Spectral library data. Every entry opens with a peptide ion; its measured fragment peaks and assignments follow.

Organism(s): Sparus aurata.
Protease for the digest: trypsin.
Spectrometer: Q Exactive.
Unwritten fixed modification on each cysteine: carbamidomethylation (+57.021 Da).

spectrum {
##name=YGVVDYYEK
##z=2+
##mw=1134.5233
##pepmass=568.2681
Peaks
84.0445 (rel. 0.26) <Imm-E-H2O>
84.0809 (rel. 0.25) <Imm-K-NH3>
86.0966 (rel. 0.95)
87.0554 (rel. 0.10)
88.0394 (rel. 0.06) <Imm-D>
91.0543 (rel. 0.04)
101.0709 (rel. 0.17)
102.0548 (rel. 0.12) <Imm-E>
104.0527 (rel. 0.08)
110.0710 (rel. 0.31)
120.0804 (rel. 0.21)
127.0860 (rel. 0.07)
129.1017 (rel. 0.34) <y1-H2O>
130.0645 (rel. 0.13)
130.0856 (rel. 0.13) <y1-NH3>
136.0750 (rel. 1.00) <Imm-Y>
141.1015 (rel. 0.04)
143.1172 (rel. 0.04)
147.1120 (rel. 0.21) <y1>
157.0963 (rel. 0.08)
157.1327 (rel. 0.04)
158.0915 (rel. 0.04)
159.0758 (rel. 0.06)
159.0908 (rel. 0.21)
169.0963 (rel. 0.07)
171.1118 (rel. 0.07)
171.1482 (rel. 0.05)
173.1276 (rel. 0.05)
175.1181 (rel. 0.18)
183.1119 (rel. 0.05)
193.0961 (rel. 0.09) <a2>
199.1794 (rel. 0.06)
201.1222 (rel. 0.24)
216.0963 (rel. 0.05)
217.0808 (rel. 0.07)
218.1487 (rel. 0.04)
221.0908 (rel. 0.28) <b2>
229.1171 (rel. 0.05)
235.1175 (rel. 0.16)
237.1219 (rel. 0.06)
240.1325 (rel. 0.05)
244.0913 (rel. 0.05)
244.1643 (rel. 0.08)
258.1434 (rel. 0.12) <y2-H2O>
276.1533 (rel. 0.05) <y2>
276.1653 (rel. 0.12)
288.1443 (rel. 0.05)
289.1854 (rel. 0.05)
320.1588 (rel. 0.08) <b3>
378.1629 (rel. 0.05) <internal VDY>
439.2166 (rel. 0.10) <y3>
473.3049 (rel. 0.06)
492.2385 (rel. 0.17)
503.2918 (rel. 0.06)
586.3890 (rel. 0.06)
602.2798 (rel. 0.11) <y4>
603.2729 (rel. 0.06)
620.2954 (rel. 0.10)
714.4443 (rel. 0.05)
717.3042 (rel. 0.13) <y5>
751.3790 (rel. 0.07)
816.3722 (rel. 0.14) <y6>
915.4410 (rel. 0.05) <y7>
972.4614 (rel. 0.11) <y8>
}
Probability correct: 99%

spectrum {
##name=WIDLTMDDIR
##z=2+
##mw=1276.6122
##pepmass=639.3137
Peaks
101.0709 (rel. 0.10)
102.0549 (rel. 0.15)
104.0528 (rel. 0.08) <Imm-M>
110.0711 (rel. 0.15)
115.0863 (rel. 0.06)
120.0804 (rel. 0.46)
129.1018 (rel. 0.33)
130.0646 (rel. 0.18)
130.0857 (rel. 0.13)
132.0803 (rel. 0.11)
136.0750 (rel. 0.30)
141.1015 (rel. 0.10)
143.1173 (rel. 0.06)
147.1120 (rel. 0.17)
157.1328 (rel. 0.52)
159.0909 (rel. 0.64) <Imm-W>
170.0592 (rel. 0.17)
171.1119 (rel. 0.06)
173.1277 (rel. 0.10)
175.1181 (rel. 0.33) <y1>
185.1276 (rel. 0.70)
185.1639 (rel. 0.08)
187.0857 (rel. 0.17)
187.1432 (rel. 0.07)
199.1794 (rel. 0.09)
200.1425 (rel. 0.16)
201.1223 (rel. 0.26)
215.1380 (rel. 0.11)
227.1532 (rel. 0.12)
227.1740 (rel. 0.07)
229.1172 (rel. 0.20)
243.1327 (rel. 0.09)
255.1478 (rel. 0.42)
272.1743 (rel. 1.00) <a2>
283.1427 (rel. 0.09)
288.2015 (rel. 0.75) <y2>
300.1537 (rel. 0.16)
300.1695 (rel. 0.08) <b2>
303.1508 (rel. 0.06)
342.2002 (rel. 0.11) <internal IDL>
358.1585 (rel. 0.07)
380.1580 (rel. 0.07)
395.1542 (rel. 0.06)
398.1689 (rel. 0.17)
403.2280 (rel. 0.13) <y3>
413.2372 (rel. 0.23)
415.1954 (rel. 0.11) <b3>
439.2282 (rel. 0.12)
471.2427 (rel. 0.07)
510.2647 (rel. 0.27) <b4-H2O>
532.3079 (rel. 0.06)
542.2814 (rel. 0.06)
623.3481 (rel. 0.37)
649.2932 (rel. 0.10) <y5>
690.3573 (rel. 0.06)
750.3403 (rel. 0.27) <y6>
752.3902 (rel. 0.64)
863.4247 (rel. 0.25) <y7>
865.4738 (rel. 0.37)
978.4505 (rel. 0.82) <y8>
980.5016 (rel. 0.51)
1091.5341 (rel. 0.16) <y9>
1093.5839 (rel. 0.30)
1164.6232 (rel. 0.11)
}
Probability correct: 99%

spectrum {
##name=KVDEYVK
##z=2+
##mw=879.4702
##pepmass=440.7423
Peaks
70.0656 (rel. 0.30)
70.7232 (rel. 0.04)
72.0813 (rel. 0.59) <Imm-V>
74.0605 (rel. 0.12)
84.0447 (rel. 0.18) <Imm-E-H2O>
84.0811 (rel. 1.00) <Imm-K-NH3>
86.0967 (rel. 0.66)
87.3123 (rel. 0.04)
88.0396 (rel. 0.06) <Imm-D>
92.6135 (rel. 0.08)
101.0713 (rel. 0.09)
101.1075 (rel. 0.06) <a1>
102.0550 (rel. 0.17) <Imm-E>
102.0913 (rel. 0.03)
104.0531 (rel. 0.04)
110.0713 (rel. 0.08)
110.5044 (rel. 0.04)
115.0864 (rel. 0.03)
126.0549 (rel. 0.03)
128.1067 (rel. 0.04)
129.1020 (rel. 0.59) <y1-H2O>
130.0859 (rel. 0.18) <y1-NH3>
136.0753 (rel. 0.11) <Imm-Y>
143.0809 (rel. 0.04)
143.1174 (rel. 0.04)
144.3317 (rel. 0.04)
147.1124 (rel. 0.28) <y1>
155.0811 (rel. 0.05)
158.0917 (rel. 0.05)
169.0966 (rel. 0.03)
169.1327 (rel. 0.04)
171.0760 (rel. 0.03)
171.1122 (rel. 0.05)
173.1280 (rel. 0.31)
175.1184 (rel. 0.13)
183.1122 (rel. 0.03)
183.1488 (rel. 0.09)
189.0862 (rel. 0.03)
195.0758 (rel. 0.03)
196.4518 (rel. 0.04)
197.1279 (rel. 0.03)
199.1800 (rel. 0.06)
201.1226 (rel. 0.11)
215.1022 (rel. 0.04)
215.1383 (rel. 0.04)
244.1648 (rel. 0.04)
245.0767 (rel. 0.04)
246.1803 (rel. 0.05) <y2>
282.8895 (rel. 0.04)
315.6989 (rel. 0.06)
344.1444 (rel. 0.04) <internal VDE>
408.1392 (rel. 0.07) <internal DEY>
409.2430 (rel. 0.04) <y3>
416.2968 (rel. 0.03)
432.2276 (rel. 0.13) <precursor-NH3++>
472.2395 (rel. 0.03) <b4>
507.2088 (rel. 0.03) <internal VDEY>
517.2697 (rel. 0.07)
531.3220 (rel. 0.04)
653.3112 (rel. 0.09) <y5>
654.2708 (rel. 0.03)
680.3008 (rel. 0.17)
706.3699 (rel. 0.03)
752.3796 (rel. 0.14) <y6>
}
Probability correct: 99%

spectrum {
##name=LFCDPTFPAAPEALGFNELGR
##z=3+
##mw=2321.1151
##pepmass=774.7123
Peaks
169.0968 (rel. 0.27) <internal PA>
169.1332 (rel. 0.08)
175.1186 (rel. 0.11) <y1>
181.0966 (rel. 0.06) <internal PT-H2O>
187.1073 (rel. 0.07)
197.1279 (rel. 0.06)
199.1072 (rel. 0.25) <internal PT>
201.1228 (rel. 0.05)
211.1436 (rel. 0.05)
227.1020 (rel. 0.53) <internal PE>
232.1398 (rel. 0.09) <y2>
233.1642 (rel. 0.13) <a2>
240.1335 (rel. 0.19) <internal PAA>
244.0921 (rel. 0.06) <internal NE>
251.1496 (rel. 0.05)
261.1590 (rel. 0.09) <b2>
276.0641 (rel. 0.07) <internal CD>
298.1390 (rel. 0.43) <internal APE>
316.1647 (rel. 0.06) <internal FPA>
326.1702 (rel. 0.06)
328.1648 (rel. 0.08) <internal PTF-H2O>
345.2235 (rel. 0.10) <y3>
346.1754 (rel. 0.06) <internal PTF>
383.2277 (rel. 0.05)
411.2225 (rel. 0.05) <internal PEAL>
423.1321 (rel. 0.07) <internal FCD>
430.2077 (rel. 0.06)
459.2581 (rel. 0.05)
466.2290 (rel. 0.06) <internal PAAPE>
474.2659 (rel. 0.05) <y4>
529.2758 (rel. 0.07)
536.2159 (rel. 0.08) <b4>
537.2685 (rel. 0.05) <internal PAAPEA>
588.3095 (rel. 0.17) <y5>
601.8102 (rel. 0.17) <y11++>
621.3336 (rel. 0.06)
716.3052 (rel. 0.06) <b6-H2O>
722.4225 (rel. 0.05)
727.3453 (rel. 0.09)
734.3082 (rel. 0.06)
735.3763 (rel. 0.22) <y6>
742.3682 (rel. 0.13)
750.3768 (rel. 0.10)
792.3976 (rel. 1.00) <y7>
842.3727 (rel. 0.13)
863.3721 (rel. 0.08) <b7-H2O>
864.4232 (rel. 0.20)
881.3836 (rel. 0.34) <b7>
898.4633 (rel. 0.04)
905.4816 (rel. 0.36) <y8>
916.5010 (rel. 0.06)
955.4560 (rel. 0.12)
976.5193 (rel. 0.34) <y9>
1049.4731 (rel. 0.06) <b9>
1090.5150 (rel. 0.09)
1105.5623 (rel. 0.15) <y10>
1120.5104 (rel. 0.13) <b10>
1189.5815 (rel. 0.06)
1202.6138 (rel. 0.58) <y11>
1273.6526 (rel. 0.05) <y12>
1279.6405 (rel. 0.07)
1441.7386 (rel. 0.06) <y14>
1483.7296 (rel. 0.05)
1484.7285 (rel. 0.06)
}
Probability correct: 99%